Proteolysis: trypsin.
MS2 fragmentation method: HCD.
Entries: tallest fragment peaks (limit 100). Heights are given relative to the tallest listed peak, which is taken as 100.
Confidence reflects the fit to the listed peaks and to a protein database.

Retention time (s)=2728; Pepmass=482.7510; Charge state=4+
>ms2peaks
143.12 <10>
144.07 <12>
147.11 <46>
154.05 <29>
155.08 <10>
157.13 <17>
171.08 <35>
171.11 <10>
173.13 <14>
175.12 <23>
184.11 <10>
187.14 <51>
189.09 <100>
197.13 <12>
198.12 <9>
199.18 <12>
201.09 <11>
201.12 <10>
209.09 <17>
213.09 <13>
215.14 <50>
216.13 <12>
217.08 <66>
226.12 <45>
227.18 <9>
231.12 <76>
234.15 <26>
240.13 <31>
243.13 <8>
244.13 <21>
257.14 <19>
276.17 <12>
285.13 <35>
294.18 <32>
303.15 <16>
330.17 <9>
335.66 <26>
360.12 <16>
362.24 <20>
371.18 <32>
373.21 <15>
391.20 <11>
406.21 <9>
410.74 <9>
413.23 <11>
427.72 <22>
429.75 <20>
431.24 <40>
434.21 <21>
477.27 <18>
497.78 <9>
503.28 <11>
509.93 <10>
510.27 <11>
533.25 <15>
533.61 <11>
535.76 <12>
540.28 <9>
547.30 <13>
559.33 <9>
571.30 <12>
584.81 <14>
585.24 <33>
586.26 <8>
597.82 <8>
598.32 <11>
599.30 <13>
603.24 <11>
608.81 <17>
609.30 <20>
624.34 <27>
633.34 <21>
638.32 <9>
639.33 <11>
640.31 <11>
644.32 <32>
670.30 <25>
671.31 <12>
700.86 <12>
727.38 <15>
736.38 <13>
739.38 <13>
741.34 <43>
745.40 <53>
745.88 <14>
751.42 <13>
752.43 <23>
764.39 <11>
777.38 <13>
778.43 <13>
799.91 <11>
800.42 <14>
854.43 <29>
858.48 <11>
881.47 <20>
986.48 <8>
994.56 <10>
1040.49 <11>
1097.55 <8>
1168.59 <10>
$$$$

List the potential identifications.
SEIAHRFNDLGEKHFK
P(correct): 99%

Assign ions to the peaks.
189.09: a2
217.08: b2
745.40: y6
147.11: y1
431.24: y3
294.18: y2
429.75: y7^2
609.30: y10-NH3^2
608.81: y10-H2O^2
373.21: y6^2
533.25: int. RFND
571.30: y14^3
535.76: b9^2
276.17: y2-H2O
764.39: y12^2
533.61: y13^3
799.91: y13^2
858.48: y7
510.27: y12^3 isotope
413.23: y3-H2O
509.93: y12^3
559.33: y4
330.17: b3

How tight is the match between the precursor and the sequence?
Referenced to the computed m/z of 482.7498, the error is +2.5 ppm.

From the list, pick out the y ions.
y1, y2, y3, y4, y6, y7, y12, y13 and y14.